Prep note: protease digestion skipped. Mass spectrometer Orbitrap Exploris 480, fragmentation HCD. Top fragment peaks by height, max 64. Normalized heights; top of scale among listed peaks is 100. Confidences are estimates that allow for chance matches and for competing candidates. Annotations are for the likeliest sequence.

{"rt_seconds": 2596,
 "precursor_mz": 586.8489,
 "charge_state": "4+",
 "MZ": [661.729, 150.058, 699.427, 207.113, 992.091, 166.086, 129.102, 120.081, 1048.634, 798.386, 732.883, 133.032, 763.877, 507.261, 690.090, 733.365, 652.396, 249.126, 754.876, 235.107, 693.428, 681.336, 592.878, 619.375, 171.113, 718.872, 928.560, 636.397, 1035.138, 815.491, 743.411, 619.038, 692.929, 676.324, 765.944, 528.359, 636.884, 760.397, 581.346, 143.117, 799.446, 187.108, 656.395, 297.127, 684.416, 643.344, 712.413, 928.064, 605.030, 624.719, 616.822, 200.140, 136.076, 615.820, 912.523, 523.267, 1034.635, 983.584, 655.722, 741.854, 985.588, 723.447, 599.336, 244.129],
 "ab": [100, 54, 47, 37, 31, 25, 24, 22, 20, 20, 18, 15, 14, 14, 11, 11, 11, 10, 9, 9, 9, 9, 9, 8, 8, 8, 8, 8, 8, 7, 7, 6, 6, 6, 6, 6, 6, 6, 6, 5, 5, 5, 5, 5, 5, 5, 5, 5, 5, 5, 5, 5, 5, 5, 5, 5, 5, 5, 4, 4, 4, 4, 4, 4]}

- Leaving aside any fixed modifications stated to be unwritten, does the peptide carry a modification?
  The answer is no.

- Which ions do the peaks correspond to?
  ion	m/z
y1	150.058
y2	249.126
b2	171.113
b10++	528.359
b11++	592.878
b12++	636.397
b13++	692.929
b16+++	581.346
b17++	928.064
b17+++	619.038
b18++	992.091
b18+++	661.729
b19++	1048.634
b19+++	699.427
b13-NH3++	684.416
b18-NH3++	983.584
a2	143.117
int. AK	200.140
b17+++ isotope	619.375
b13++ isotope	693.428
b17++ isotope	928.560

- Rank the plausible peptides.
  VAAKKTKKSLESINSRLQLVM
Est. probability: 99%

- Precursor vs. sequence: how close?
  The calculated m/z comes out at 586.8491, for an error of -0.3 ppm.